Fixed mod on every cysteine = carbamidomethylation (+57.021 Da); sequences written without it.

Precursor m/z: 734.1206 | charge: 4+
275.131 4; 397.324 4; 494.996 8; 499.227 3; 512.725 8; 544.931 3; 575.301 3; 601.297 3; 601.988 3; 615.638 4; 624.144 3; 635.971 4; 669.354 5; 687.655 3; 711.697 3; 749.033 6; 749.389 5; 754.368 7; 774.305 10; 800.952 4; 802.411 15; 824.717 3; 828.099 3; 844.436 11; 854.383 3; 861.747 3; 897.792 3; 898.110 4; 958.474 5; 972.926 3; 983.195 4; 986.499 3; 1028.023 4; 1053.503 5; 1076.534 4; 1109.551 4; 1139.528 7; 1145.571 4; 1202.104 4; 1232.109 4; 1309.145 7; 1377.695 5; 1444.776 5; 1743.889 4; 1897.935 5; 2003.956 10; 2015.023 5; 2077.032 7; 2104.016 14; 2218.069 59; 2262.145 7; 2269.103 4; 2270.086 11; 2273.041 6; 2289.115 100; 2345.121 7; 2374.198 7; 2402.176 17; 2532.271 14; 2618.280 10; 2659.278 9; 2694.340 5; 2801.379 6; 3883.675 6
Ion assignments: 512.725 = b9++, 615.638 = b16+++, 749.389 = b13-H2O++, 774.305 = b7, 1109.551 = b19++, 1309.145 = b23++, 1743.889 = b15, 2104.016 = b18, 2218.069 = b19, 2289.115 = b20, 2374.198 = a21, 2402.176 = b21
Assignment: HGFSETDIHILKHDLTCVNALQSGQI
Estimated confidence: highly likely
Modifications: only the fixed ones; Formula: C127H201N37O41S; Calculated monoisotopic mass: 2932.4501 Da; Precursor error: +1.1 ppm; Matched intensity: 46%; Bond coverage: 9 of 25; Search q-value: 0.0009; Source protein: Epididymal-specific lipocalin-5 (Lcn5, A2AJB7); Position in protein: 167-192; Species: Mus musculus; Neutral mass: 2932.453 Da; Order not fixed by the main ion series: H1-D7, I8-H9, I10-L15, C17-V18, Q22-S23, G24-I26

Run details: Species of origin: Mus musculus. The study asks how loss of the transmembrane protein TMEM232 causes immotile, malformed sperm and male infertility in mice. Sperm from caudal epididymides of three Tmem232 knockout and three wild-type adult mice were compared by TMT-labelled quantitative proteomics. The proteins had been digested by trypsin. MS used: timsTOF Pro. Charge deconvolution was applied to those fragments whose charge was readable.